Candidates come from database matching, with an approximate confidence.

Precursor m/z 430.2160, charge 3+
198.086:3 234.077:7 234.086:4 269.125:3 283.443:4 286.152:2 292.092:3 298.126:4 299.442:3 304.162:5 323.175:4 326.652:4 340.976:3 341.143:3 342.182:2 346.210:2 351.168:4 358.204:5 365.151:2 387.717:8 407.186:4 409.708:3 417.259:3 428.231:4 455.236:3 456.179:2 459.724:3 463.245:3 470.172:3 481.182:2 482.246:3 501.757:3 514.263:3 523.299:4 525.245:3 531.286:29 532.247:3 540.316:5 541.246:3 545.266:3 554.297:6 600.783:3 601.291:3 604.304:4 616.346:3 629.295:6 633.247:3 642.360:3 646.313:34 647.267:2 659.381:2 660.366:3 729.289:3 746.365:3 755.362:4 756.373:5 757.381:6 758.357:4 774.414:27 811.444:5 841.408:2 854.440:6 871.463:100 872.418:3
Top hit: AQSMPKDNIER
ID confidence: 99%
PTMs: none
Calculated monoisotopic mass: 1287.6241 Da
Error: +1.6 ppm
Intensity explained: 58%
Source protein: Probable transcriptional regulatory protein BruAb1_1702 (BruAb1_1702, Q57BG3)
Protein positions: 58-68
Observed mass: 1287.626 Da
Residues the ladder does not order: A1-Q2, N8-I9, E10-R11
Peak identities:
b3-H2O: 269.125
y2-H2O: 286.152
y2: 304.162
y8 2+: 501.757
y4-NH3: 514.263
y4: 531.286
y9 2+: 545.266
y10-NH3 2+: 600.783
y5-NH3: 629.295
y5: 646.313
y6-NH3: 757.381
b7: 758.357
y6: 774.414
y7-NH3: 854.440
y7: 871.463

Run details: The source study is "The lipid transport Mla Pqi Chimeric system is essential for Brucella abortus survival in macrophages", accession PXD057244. Sampled organism(s): Brucella abortus. The sample: material: cell lysate; extract: Strep-tag affinity pull-down of MpcA (MagStrep XT beads). enzyme=trypsin. Data acquired on timsTOF Pro.